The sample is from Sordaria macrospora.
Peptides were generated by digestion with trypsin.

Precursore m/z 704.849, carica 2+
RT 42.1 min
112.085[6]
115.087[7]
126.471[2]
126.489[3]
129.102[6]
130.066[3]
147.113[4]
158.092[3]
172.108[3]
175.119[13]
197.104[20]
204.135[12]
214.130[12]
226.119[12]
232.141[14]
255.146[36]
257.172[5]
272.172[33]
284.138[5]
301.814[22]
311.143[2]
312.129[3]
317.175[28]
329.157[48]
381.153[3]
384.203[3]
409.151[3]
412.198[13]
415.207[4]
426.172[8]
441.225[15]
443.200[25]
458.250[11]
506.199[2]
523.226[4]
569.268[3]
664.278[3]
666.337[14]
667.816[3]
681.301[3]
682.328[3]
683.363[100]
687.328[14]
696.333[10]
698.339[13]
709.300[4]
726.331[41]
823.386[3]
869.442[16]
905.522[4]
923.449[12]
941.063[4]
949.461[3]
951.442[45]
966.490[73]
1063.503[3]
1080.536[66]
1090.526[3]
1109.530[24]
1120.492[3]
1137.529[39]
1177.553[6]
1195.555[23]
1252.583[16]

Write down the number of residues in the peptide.
The peptide has 11 residues.

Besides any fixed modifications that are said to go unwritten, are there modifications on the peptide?
No modifications to list.

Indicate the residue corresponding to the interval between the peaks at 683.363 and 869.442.
The step is 186.079; tryptophan (W) has residue mass 186.079 and matches it.

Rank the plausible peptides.
1. GRDNPWPQWPR (99%)

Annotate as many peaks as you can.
[(683.363, "y5"), (966.490, "y7"), (1080.536, "y8"), (329.157, "b3"), (951.442, "b8"), (726.331, "b6"), (1137.529, "b9"), (255.146, "y2-NH3"), (272.172, "y2"), (443.200, "b4"), (1109.530, "a9"), (1195.555, "y9"), (197.104, "b2-NH3"), (869.442, "y6"), (441.225, "y3-NH3"), (666.337, "y5-NH3"), (412.198, "b7(2+)"), (175.119, "y1"), (698.339, "a6"), (226.119, "int(PQ)"), (214.130, "b2"), (923.449, "a8"), (458.250, "y3"), (696.333, "precursor-NH3(2+)"), (426.172, "b4-NH3"), (1177.553, "y9-H2O"), (284.138, "int(PW)"), (523.226, "b5-NH3"), (415.207, "a4"), (709.300, "b6-NH3"), (1120.492, "b9-NH3"), (1063.503, "y8-NH3"), (949.461, "y7-NH3"), (667.816, "y10-NH3(2+)"), (158.092, "y1-NH3"), (312.129, "b3-NH3"), (823.386, "b7"), (569.268, "b9(2+)"), (311.143, "b3-H2O")]